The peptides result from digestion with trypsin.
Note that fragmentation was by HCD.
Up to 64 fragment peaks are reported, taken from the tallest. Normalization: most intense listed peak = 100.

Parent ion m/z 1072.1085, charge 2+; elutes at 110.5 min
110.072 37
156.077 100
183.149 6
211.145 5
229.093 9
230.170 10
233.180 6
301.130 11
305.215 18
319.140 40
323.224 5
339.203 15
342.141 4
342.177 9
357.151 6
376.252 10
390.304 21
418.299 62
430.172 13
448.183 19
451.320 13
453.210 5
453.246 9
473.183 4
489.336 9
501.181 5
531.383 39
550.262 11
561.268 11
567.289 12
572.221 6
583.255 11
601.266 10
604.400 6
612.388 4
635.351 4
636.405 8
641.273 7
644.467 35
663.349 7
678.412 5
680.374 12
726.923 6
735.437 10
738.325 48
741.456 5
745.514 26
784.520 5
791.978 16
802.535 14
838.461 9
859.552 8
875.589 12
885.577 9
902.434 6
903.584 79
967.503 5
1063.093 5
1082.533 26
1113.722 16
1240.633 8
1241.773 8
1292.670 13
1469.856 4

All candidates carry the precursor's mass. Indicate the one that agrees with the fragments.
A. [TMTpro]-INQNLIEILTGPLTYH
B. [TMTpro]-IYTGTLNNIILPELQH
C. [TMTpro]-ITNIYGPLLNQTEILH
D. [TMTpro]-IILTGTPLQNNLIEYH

D; [TMTpro]-IILTGTPLQNNLIEYH. Matched ions (b and y): 3 for A, 2 for B, 3 for C and 15 for D.

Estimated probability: 99%
Peak annotations: Imm-H at 110.072, y1 at 156.077, internal PL-28 at 183.149, internal PL at 211.145, internal NN at 229.093, y2-18 at 301.130, whole tag at 305.215, y2 at 319.140, internal PLQ at 339.203, internal NNL at 342.177, internal QNN at 357.151, a1 at 390.304, b1 at 418.299, y3-18 at 430.172, y3 at 448.183, internal PLQN at 453.246, b2 at 531.383, y4 at 561.268, internal PLQNN at 567.289, b3 at 644.467, internal PLQNNL at 680.374, b4 at 745.514, b5-18 at 784.520, b5 at 802.535, a6 at 875.589, b6-18 at 885.577, y7 at 902.434, b6 at 903.584, prec-18^2 at 1063.093, b8 at 1113.722, y10 at 1240.633, b9 at 1241.773, b11 at 1469.856